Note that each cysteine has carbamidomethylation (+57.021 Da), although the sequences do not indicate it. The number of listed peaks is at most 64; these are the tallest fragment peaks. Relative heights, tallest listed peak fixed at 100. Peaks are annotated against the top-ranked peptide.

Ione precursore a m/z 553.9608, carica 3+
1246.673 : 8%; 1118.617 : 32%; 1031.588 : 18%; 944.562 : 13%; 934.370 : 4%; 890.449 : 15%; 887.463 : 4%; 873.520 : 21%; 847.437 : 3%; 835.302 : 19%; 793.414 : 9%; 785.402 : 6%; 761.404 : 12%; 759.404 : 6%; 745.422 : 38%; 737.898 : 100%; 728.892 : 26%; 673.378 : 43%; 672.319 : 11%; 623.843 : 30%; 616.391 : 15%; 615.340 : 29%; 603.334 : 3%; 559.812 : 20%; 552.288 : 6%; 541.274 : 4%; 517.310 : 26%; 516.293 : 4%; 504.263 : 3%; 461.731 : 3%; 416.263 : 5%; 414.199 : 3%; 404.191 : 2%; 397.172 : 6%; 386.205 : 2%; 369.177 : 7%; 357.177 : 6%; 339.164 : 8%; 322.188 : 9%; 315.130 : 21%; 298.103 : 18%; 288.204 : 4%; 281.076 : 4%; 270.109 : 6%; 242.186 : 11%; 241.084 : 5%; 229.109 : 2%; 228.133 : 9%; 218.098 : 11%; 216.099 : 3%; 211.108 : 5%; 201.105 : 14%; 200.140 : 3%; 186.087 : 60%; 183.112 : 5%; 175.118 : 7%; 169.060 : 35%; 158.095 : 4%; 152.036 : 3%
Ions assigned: a2 at 158.10, b2-17 at 169.06, y1 at 175.12, b2 at 186.09, internal AK at 200.14, internal QS at 216.10, internal VQ at 228.13, y2 at 288.20, b3-17 at 298.10, b3 at 315.13, internal QEV at 357.18, a4 at 386.21, b4-17 at 397.17, b4 at 414.20, y3 at 416.26, y9(2+) at 516.29, y4 at 517.31, y10(2+) at 559.81, y11(2+) at 623.84, y12(2+) at 673.38, y13-18(2+) at 728.89, y13(2+) at 737.90, y6 at 745.42, y14-17(2+) at 793.41, y7 at 873.52, y8 at 944.56, y9 at 1031.59, y10 at 1118.62, y11 at 1246.67
Potential peptides:
#1 GQEVQSSAKEVTQLR - 99%
Modified residues: none
Molecular formula: C68H118N22O26
Monoisotopic mass: 1658.8588 Da
Matched intensity: 71%
Bonds covered: 12 of 14
From protein: Keratin, type I cytoskeletal 9 (KRT9, P35527)
Location: 360-374
Precursor neutral mass: 1658.861 Da
Peptide ends: one end was not made by the enzyme
Order not shown by the fragments: G1-Q2, E10-V11

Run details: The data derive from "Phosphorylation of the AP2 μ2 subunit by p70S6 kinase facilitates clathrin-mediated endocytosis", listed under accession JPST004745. Sample origin: Rattus rattus. The sample was digested using trypsin. Tandem mass spectra were obtained on LTQ Orbitrap Elite.